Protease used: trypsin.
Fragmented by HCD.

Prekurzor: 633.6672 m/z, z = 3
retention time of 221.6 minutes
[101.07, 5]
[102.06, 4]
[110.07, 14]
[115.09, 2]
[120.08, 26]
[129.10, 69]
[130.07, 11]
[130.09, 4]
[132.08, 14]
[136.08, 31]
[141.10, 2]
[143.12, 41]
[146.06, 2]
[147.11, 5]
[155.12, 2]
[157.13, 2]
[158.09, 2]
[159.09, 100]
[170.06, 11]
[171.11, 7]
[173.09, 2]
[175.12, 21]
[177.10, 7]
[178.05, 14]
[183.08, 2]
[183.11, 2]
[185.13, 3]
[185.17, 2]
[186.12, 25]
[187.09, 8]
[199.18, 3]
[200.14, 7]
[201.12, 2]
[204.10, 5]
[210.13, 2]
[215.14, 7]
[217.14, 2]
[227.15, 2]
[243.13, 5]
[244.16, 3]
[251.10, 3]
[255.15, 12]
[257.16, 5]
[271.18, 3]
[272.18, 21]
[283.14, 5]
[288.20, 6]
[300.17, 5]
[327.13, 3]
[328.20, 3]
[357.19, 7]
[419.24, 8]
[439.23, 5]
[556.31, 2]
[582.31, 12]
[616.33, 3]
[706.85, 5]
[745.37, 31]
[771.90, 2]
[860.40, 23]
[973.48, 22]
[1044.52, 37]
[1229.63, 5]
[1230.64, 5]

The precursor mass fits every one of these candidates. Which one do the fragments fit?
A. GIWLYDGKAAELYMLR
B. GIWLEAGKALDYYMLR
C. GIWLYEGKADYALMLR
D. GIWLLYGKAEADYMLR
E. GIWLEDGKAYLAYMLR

B

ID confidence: almost certain, 99%
Fragment matches: 175.12 [y1], 288.20 [y2], 419.24 [y3], 210.13 [y3 2+], 582.31 [y4], 745.37 [y5], 860.40 [y6], 973.48 [y7], 1044.52 [y8], 1229.63 [y10], 771.90 [y13 2+], 171.11 [b2], 357.19 [b3], 158.09 [y1-NH3], 271.18 [y2-NH3], 283.14 [y4-NH3 2+], 706.85 [y12-NH3 2+], 143.12 [a2], 157.13 [int AL-CO], 185.13 [int AL], 186.12 [int GK], 215.14 [int LE-CO], 243.13 [int LE], 257.16 [int AGK], 272.18 [int IW-CO], 300.17 [int IW], 327.13 [int YY], 328.20 [int AGKA], 102.06 [imm E], 136.08 [imm Y], 159.09 [imm W], 1230.64 [y10 M+1]